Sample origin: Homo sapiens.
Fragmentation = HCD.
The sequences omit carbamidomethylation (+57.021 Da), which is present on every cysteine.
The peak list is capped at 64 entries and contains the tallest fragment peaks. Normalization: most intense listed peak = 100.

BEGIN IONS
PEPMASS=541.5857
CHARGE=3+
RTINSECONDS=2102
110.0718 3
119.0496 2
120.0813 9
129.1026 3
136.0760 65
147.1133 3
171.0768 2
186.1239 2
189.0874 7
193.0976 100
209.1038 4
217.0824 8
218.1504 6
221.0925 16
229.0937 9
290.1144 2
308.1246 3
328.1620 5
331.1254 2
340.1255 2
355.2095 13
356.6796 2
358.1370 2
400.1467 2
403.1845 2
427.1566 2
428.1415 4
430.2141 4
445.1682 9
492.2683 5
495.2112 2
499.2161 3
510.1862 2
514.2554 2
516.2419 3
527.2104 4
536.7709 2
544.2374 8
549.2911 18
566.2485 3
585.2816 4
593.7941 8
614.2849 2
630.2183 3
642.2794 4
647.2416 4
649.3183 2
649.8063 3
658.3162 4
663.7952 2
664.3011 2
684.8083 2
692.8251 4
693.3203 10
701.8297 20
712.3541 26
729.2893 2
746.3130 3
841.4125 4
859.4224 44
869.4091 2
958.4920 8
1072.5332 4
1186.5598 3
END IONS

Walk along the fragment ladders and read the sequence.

The precursor is at m/z 541.5857, its charge is 3+, and its neutral mass is 1621.735 Da.

From a start of water plus a proton (19.018), the y ions read from the C-terminal end:
y1 147.1133: +128.0955 = K
y2 218.1504: +71.0371 = A
y3 355.2095: +137.0591 = H
y4 492.2683: +137.0588 = H
y5 549.2911: +57.0228 = G
y6 712.3541: +163.0630 = Y
y7 859.4224: +147.0683 = F
y8 958.4920: +99.0696 = V
y9 1072.5332: +114.0412 = N
Between the last y ion and the whole peptide (MH+): 550.21 = a gap of unknown composition

Reading the b ions from the N-terminus, with a proton (1.007) as the start:
b2 221.0925: +220.0852 = possibly G + Y (order not shown)
b3 308.1246: +87.0321 = S

From b 308.1246, y 1072.5332 and the neutral mass: 243.09 = possibly D + Q, or E + N, or G + W (order not shown)

Sequence with mass gaps: <gap 220.0852>S<gap 243.09>NVFYGHHAK.

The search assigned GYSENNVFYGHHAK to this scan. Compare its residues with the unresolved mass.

GY weighs 220.085, for the gap of 220.0852.
EN weighs 243.086, for the gap of 243.09.
Peptide mass: 1621.727 Da (calculated).

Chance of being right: 99%
Ions assigned:
193.0976,a_2+
136.0760,Imm-Y
859.4224,y_7+
712.3541,y_6+
701.8297,y_12++
549.2911,y_5+
221.0925,b_2+
355.2095,y_3+
693.3203,y_12-NH3++
120.0813,Imm-F
445.1682,int SENN
229.0937,int NN
217.0824,int SE
593.7941,y_10++
958.4920,y_8+
189.0874,int SE-CO
218.1504,y_2+
328.1620,int NNV
492.2683,y_4+
647.2416,b_6-H2O+
430.2141,y_7++
1072.5332,y_9+
692.8251,y_12-H2O++
658.3162,y_11++
209.1038,int HA
585.2816,y_10-NH3++
746.3130,b_7-H2O+
649.8063,y_11-NH3++
147.1133,y_1+
129.1026,y_1-H2O+
110.0718,Imm-H
308.1246,b_3+
331.1254,int SEN
495.2112,int YGHH
340.1255,int ENN-H2O
356.6796,y_6++
290.1144,b_3-H2O+
536.7709,y_9++
358.1370,int ENN
403.1845,int GHHA